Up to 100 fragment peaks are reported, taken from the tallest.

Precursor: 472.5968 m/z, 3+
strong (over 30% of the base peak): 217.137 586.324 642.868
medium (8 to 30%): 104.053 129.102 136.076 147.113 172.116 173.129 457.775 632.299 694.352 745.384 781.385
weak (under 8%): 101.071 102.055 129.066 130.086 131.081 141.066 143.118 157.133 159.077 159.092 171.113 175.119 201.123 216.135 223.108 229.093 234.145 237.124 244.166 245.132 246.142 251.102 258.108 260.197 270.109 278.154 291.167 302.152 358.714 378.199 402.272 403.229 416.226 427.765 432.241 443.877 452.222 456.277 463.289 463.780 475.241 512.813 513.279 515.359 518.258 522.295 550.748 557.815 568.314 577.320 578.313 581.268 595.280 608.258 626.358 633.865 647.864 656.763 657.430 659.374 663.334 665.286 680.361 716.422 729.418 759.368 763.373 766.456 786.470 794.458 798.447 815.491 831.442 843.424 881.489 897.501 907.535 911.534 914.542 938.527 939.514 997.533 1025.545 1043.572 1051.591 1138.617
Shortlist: {"MLGAEVRPALSGSK": 0.99}
Modifications: none; Molecular formula: C60H106N18O19S; Error: +5.9 ppm; Matched intensity: 61%; Backbone bonds with an ion: 11 of 13; Protein match: Tryptophan synthase beta chain (trpB, F0RA55); Observed mass: 1414.769 Da; Residues whose order the peaks leave open: V6-R7, P8-A9
Ion assignments:
* 101.071 = GA-CO internal
* 102.055 = Imm-E
* 104.053 = Imm-M
* 129.066 = GA internal
* 129.102 = y1-H2O
* 130.086 = y1-NH3
* 143.118 = LG-CO internal
* 147.113 = y1
* 171.113 = LG internal
* 173.129 = LS-CO internal
* 201.123 = LS internal
* 216.135 = y2-H2O
* 217.137 = a2
* 234.145 = y2
* 245.132 = b2
* 246.142 = y5++
* 258.108 = GAE internal
* 291.167 = y3
* 302.152 = b3
* 378.199 = y4
* 457.775 = y9++
* 522.295 = y10++
* 557.815 = y11++
* 577.320 = y12-H2O++
* 586.324 = y12++
* 633.865 = y13-H2O++
* 642.868 = y13++
* 659.374 = y7
* 798.447 = y8-NH3
* 914.542 = y9
Another precursor seems to contribute: YSIENYR [z=2] - y1 175.119, b2 251.102, y3 452.222, y4 581.268, y5 694.352, y6 781.385

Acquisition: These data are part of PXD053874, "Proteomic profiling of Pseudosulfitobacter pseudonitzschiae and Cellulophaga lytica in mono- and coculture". Species listed for the study: Cellulophaga lytica and Pseudosulfitobacter pseudonitzschiae. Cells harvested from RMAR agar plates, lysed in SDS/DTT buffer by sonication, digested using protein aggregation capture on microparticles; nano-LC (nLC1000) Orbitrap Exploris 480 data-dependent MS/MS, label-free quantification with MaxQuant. The sample: material: cells from agar colonies; medium: RMAR agar (1.2% agar). Digest: trypsin. The instrument was Orbitrap Exploris 480, and the fragmentation method was HCD.